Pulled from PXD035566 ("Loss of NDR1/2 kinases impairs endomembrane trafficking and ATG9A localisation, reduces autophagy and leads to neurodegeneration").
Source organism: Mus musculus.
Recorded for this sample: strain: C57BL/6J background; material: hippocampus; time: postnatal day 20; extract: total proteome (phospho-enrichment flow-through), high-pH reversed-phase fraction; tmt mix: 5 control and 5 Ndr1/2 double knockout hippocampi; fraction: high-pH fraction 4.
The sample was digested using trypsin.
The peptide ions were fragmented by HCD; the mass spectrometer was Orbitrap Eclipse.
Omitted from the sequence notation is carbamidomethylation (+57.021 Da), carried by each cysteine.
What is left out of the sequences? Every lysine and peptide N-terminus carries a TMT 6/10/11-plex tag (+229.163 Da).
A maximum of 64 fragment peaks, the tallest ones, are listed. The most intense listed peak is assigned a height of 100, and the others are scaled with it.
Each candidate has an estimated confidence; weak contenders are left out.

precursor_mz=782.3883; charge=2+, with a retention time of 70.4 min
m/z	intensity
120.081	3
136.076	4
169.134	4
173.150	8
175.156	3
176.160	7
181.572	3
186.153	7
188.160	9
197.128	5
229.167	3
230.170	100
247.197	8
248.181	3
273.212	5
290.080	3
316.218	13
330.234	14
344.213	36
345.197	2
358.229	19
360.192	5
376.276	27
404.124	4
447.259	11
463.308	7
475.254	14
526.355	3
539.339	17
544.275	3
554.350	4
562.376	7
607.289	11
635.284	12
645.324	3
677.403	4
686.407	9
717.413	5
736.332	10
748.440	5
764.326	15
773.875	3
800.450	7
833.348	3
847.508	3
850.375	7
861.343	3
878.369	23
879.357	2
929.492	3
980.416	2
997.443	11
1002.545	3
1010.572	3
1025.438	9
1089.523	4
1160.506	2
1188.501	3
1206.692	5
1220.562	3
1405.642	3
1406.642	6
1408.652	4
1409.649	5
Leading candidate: NMCENFYK
Estimated confidence: near certain, 99%
Modified residues: only the fixed ones; Chemical formula: C63[13C]8H108N14[15N]2O19S2; Backbone bonds with an ion: 7 of 7; From protein: Synaptojanin-1 (Synj1, Q8CHC4); Protein positions: 519-526; Organism: Mus musculus; Precursor neutral mass: 1562.762 Da; Residues the ladder does not order: none
Ions assigned:
376.276,y_1
539.339,y_2
686.407,y_3
800.450,y_4
929.492,y_5
1089.523,y_6
1220.562,y_7
344.213,b_1
475.254,b_2
635.284,b_3
764.326,b_4
878.369,b_5
1025.438,b_6
1188.501,b_7
861.343,b_5-NH3
316.218,a_1
447.259,a_2
607.289,a_3
736.332,a_4
850.375,a_5
997.443,a_6
1160.506,a_7
773.875,p-NH3^2
290.080,int(CE)
404.124,int(CEN)
120.081,immonium F
136.076,immonium Y
230.170,tag ion
Likely also present: QPVYVADVSK (2+, m/z 782.46): y_2 463.308, b_3 554.350, y_3 562.376, y_4 677.403, b_4 717.413, y_5 748.440, y_6 847.508, b_7 1002.545, y_7 1010.572, y_9 1206.692